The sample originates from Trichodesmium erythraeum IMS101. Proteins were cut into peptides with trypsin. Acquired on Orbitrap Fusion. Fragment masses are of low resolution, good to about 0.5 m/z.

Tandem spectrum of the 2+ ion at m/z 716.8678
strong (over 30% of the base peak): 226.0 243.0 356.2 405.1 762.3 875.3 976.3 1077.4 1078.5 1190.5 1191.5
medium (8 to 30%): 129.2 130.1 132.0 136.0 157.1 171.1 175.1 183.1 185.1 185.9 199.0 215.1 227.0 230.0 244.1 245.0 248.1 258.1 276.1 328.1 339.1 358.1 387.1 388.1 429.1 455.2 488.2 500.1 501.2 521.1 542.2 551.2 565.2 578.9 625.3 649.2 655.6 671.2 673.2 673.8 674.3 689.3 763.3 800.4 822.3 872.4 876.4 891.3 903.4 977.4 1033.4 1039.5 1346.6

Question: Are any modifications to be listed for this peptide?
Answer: Negative.

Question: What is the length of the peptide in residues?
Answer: Its length is 12 residues.

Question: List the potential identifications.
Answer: NQLTTLLEDETR (99%)

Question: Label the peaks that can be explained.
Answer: 157.1 y1-H2O, 175.1 y1, 215.1 a2, 226.0 b2-NH3, 243.0 b2, 258.1 y2-H2O, 276.1 y2, 328.1 a3, 339.1 b3-NH3, 356.2 b3, 387.1 y3-H2O, 388.1 y3-NH3, 405.1 y3, 429.1 a4 or y7-H2O(2+), 649.2 y5, 671.2 b6, 762.3 y6, 763.3 y6 M+1, 875.3 y7, 876.4 y7 M+1, 976.3 y8, 977.4 y8 M+1, 1077.4 y9, 1078.5 y9 M+1, 1190.5 y10, 1191.5 y10 M+1